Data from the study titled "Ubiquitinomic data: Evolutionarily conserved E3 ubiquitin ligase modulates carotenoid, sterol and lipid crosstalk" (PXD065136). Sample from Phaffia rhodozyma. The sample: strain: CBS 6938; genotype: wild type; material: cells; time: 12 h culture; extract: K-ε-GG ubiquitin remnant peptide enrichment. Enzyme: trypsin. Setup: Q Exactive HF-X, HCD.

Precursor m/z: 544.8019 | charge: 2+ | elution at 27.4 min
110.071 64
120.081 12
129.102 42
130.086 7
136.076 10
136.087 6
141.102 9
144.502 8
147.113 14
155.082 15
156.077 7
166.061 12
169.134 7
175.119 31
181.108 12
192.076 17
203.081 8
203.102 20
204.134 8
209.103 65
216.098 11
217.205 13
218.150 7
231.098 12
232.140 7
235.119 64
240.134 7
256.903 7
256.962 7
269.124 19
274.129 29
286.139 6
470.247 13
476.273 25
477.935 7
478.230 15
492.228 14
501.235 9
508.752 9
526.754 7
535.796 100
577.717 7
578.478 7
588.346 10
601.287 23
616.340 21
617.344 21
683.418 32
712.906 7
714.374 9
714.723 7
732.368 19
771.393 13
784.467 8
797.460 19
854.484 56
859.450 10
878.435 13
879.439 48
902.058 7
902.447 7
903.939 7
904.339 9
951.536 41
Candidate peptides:
#1 HPGNPILQGR (0.99)
PTMs: none | Formula: C47H77N17O13 | Calculated mass: 1087.5887 Da | Error: +0.5 ppm | Intensity explained: 43% | Bond coverage: 6 of 9 | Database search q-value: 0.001 | Source protein: Predicted kinase (A0A0F7SJ25) | Position in protein: 92-101 | Neutral mass: 1087.589 Da
Labelled peaks:
110.071 64 imm H
120.081 12 ?
129.102 42 ?
130.086 7 ?
136.076 10 ?
136.087 6 ?
141.102 9 ?
144.502 8 ?
147.113 14 ?
155.082 15 int. PG
156.077 7 ?
166.061 12 ?
169.134 7 ?
175.119 31 y1
181.108 12 ?
192.076 17 ?
203.081 8 ?
203.102 20 ?
204.134 8 ?
209.103 65 ?
216.098 11 ?
217.205 13 ?
218.150 7 ?
231.098 12 ?
232.140 7 y2
235.119 64 b2
240.134 7 ?
256.903 7 ?
256.962 7 ?
269.124 19 int. PGN
274.129 29 b3-H2O
286.139 6 ?
470.247 13 ?
476.273 25 y9 2+
477.935 7 ?
478.230 15 ?
492.228 14 ?
501.235 9 ?
508.752 9 ?
526.754 7 ?
535.796 100 p-H2O 2+
577.717 7 ?
578.478 7 ?
588.346 10 ?
601.287 23 ?
616.340 21 ?
617.344 21 ?
683.418 32 y6
712.906 7 ?
714.374 9 ?
714.723 7 ?
732.368 19 ?
771.393 13 ?
784.467 8 ?
797.460 19 y7
854.484 56 y8
859.450 10 ?
878.435 13 ?
879.439 48 ?
902.058 7 ?
902.447 7 ?
903.939 7 ?
904.339 9 ?
951.536 41 y9